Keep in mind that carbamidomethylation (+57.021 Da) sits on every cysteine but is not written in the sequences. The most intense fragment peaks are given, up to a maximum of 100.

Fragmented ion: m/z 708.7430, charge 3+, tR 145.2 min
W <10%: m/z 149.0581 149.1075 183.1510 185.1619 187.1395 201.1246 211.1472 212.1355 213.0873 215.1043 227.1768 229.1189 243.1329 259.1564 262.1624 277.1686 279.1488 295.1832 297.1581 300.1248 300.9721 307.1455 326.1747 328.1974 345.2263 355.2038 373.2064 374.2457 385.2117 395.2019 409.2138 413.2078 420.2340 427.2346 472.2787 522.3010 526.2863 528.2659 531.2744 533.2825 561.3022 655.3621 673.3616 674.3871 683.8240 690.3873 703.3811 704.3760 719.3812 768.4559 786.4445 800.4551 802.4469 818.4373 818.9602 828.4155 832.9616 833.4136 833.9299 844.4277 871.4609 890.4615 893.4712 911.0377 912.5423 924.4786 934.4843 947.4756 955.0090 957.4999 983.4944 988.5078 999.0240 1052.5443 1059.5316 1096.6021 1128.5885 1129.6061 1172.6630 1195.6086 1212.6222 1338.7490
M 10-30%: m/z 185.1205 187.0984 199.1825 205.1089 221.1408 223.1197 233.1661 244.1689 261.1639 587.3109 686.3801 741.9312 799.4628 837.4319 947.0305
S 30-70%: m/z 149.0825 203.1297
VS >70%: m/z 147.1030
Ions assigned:
y2	244.1689
y3	373.2064
y4	472.2787
y5	587.3109
y6	686.3801
y7	799.4628
y8	912.5423
y12	1338.7490
b2	261.1639
b3	374.2457
b6	673.3616
b7	786.4445
y3-H2O	355.2038
y15-H2O²⁺	818.4373
b6-H2O	655.3621
a2	233.1661
Call: FILPDSLPLDTLLVDVEPK [very high]
Modified residues: none; Molecular formula: C100H162N20O30; Theoretical neutral mass: 2123.1766 Da; Error: +14.4 ppm; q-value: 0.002; Species: Homo sapiens; Observed mass: 2123.207 Da; Cleavage: one end was not made by the enzyme; Residues the ladder does not order: F1-I2, P4-S6, P8-T11, P18-K19

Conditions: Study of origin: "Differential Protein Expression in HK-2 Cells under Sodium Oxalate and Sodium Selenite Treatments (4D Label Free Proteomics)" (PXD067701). The sample was obtained from Homo sapiens. Sample conditions: strain: HK-2; material: cells; treatment: sodium oxalate. Protease: trypsin. The mass spectrometer used was Q Exactive, with HCD as the fragmentation method.